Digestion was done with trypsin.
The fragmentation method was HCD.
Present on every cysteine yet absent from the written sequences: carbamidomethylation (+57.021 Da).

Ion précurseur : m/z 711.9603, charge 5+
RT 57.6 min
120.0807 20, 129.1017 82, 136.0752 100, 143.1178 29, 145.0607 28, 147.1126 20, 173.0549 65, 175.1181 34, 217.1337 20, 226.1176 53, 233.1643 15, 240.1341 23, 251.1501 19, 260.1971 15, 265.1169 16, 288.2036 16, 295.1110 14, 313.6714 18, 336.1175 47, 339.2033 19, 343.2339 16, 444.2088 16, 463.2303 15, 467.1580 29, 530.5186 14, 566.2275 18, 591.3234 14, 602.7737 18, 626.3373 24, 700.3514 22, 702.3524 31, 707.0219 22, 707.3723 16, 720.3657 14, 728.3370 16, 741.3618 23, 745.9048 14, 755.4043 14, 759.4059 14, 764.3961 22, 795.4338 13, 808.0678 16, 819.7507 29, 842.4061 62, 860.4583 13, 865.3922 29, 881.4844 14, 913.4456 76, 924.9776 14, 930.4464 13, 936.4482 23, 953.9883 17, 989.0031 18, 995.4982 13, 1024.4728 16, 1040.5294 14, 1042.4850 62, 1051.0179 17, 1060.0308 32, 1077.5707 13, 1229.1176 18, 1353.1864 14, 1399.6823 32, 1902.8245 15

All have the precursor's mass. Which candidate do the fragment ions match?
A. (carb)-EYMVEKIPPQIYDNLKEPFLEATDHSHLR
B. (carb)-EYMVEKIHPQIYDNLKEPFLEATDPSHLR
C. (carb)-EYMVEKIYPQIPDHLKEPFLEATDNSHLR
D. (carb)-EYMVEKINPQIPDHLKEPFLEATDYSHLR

The answer is C. For the b and y ions, the match counts are 8 for A, 7 for B, 20 for C and 7 for D.

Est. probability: 99%
Annotated peaks: y1 = 175.1181, y2 = 288.2036, y5 = 626.3373, y5++ = 313.6714, y6 = 741.3618, y7 = 842.4061, y8 = 913.4456, y9 = 1042.4850, y12 = 1399.6823, y12++ = 700.3514, y16++ = 953.9883, y18++ = 1060.0308, y18+++ = 707.0219, y21++ = 1229.1176, y21+++ = 819.7507, b1 = 173.0549, b2 = 336.1175, b3 = 467.1580, b4 = 566.2275, b7 = 936.4482, y9-H2O = 1024.4728, y18-H2O++ = 1051.0179, a1 = 145.0607, int. PQ = 226.1176, int. HL = 251.1501, int. YM = 295.1110, int. PQI = 339.2033, int. IPDH = 463.2303, int. PDHLK = 591.3234, int. PDHLKE = 720.3657, immonium F = 120.0807, immonium Y = 136.0752